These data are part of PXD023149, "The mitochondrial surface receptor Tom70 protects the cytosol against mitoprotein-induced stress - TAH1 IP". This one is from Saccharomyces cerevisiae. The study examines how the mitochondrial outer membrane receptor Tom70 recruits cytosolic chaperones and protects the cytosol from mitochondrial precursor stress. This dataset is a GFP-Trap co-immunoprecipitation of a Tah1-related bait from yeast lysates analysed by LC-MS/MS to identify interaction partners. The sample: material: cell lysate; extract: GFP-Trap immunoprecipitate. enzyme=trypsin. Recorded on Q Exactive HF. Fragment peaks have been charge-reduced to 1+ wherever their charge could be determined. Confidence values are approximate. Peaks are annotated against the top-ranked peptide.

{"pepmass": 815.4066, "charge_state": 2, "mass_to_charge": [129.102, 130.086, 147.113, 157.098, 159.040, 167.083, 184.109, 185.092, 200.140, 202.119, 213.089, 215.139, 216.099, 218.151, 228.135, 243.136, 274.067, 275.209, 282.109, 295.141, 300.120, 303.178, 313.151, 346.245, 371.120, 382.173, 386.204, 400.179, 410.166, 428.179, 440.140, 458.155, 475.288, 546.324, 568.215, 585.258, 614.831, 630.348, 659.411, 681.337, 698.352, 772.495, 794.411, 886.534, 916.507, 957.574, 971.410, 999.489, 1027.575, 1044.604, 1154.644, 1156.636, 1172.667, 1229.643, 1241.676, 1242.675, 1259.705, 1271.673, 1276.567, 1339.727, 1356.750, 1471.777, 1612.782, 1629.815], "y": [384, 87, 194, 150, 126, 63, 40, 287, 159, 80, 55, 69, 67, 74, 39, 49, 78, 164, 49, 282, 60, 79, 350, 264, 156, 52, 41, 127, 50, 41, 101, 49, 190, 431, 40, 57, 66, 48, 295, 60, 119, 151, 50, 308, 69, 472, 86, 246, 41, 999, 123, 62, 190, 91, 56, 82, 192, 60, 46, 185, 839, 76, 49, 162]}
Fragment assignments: y1-H2O at 129.102 | y1-NH3 at 130.086 | y1 at 147.113 | int(PS-CO) at 157.098 | b1 at 159.040 | int(PS-H2O) at 167.083 | int(PS) at 185.092 | int(AK) at 200.140 | int(DP) at 213.089 | int(SQ) at 216.099 | int(NL) at 228.135 | b2 at 274.067 | y2 at 275.209 | int(DPS-H2O) at 282.109 | int(PSQ-H2O) at 295.141 | int(DPS) at 300.120 | int(PSQ) at 313.151 | y3 at 346.245 | b3 at 371.120 | int(SANL) at 386.204 | int(DPSQ) at 428.179 | b4-H2O at 440.140 | b4 at 458.155 | y4 at 475.288 | y5 at 546.324 | y12²⁺ at 630.348 | y6 at 659.411 | y7 at 772.495 | y8 at 886.534 | y9 at 957.574 | b9 at 971.410 | y10-NH3 at 1027.575 | y10 at 1044.604 | y11-H2O at 1154.644 | y11 at 1172.667 | y12-H2O at 1241.676 | y12-NH3 at 1242.675 | y12 at 1259.705 | y13-NH3 at 1339.727 | y13 at 1356.750 | y14 at 1471.777 | precursor at 1629.815
Candidates:
1. (carb)-DDPSQSANLLAEAKK | good
Modifications: carbamylation on the N-terminus; Chemical formula: C67H112N20O27; Precursor error: -1.2 ppm; Matched intensity: 83%; Bond coverage: 14 of 14; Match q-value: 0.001; From protein: Immunoglobulin G-binding protein A (spa, P38507); Protein's organism: Staphylococcus aureus; Observed mass: 1628.799 Da; Residues whose order the peaks leave open: none